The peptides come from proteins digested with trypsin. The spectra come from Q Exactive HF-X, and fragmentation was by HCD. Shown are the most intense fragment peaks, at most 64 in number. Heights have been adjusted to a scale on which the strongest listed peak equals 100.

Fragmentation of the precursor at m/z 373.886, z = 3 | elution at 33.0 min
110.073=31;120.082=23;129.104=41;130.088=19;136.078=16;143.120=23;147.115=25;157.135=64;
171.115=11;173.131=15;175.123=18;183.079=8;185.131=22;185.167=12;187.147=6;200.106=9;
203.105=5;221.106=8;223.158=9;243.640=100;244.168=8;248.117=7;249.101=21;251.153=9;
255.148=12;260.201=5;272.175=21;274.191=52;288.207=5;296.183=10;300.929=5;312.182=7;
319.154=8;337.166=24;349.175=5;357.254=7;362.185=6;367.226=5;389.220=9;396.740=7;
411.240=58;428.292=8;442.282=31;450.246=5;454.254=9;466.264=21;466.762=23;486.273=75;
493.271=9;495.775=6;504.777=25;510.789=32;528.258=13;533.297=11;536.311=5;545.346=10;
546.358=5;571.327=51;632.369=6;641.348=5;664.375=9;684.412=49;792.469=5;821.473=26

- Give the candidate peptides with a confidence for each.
  VAQHIEGLPR
Reliability: 0.99
Other contenders: nothing close

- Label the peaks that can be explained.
  y1 at 175.12 | y2 at 272.18 | y4 at 442.28 | y5 at 571.33 | y6 at 684.41 | y7 at 821.47 | y7^2+ at 411.24 | y9^2+ at 510.79 | b2 at 171.12 | y2-17 at 255.15 | y8-18^2+ at 466.26 | y8-17^2+ at 466.76 | a2 at 143.12 | int(AQH) at 337.17 | immonium H at 110.07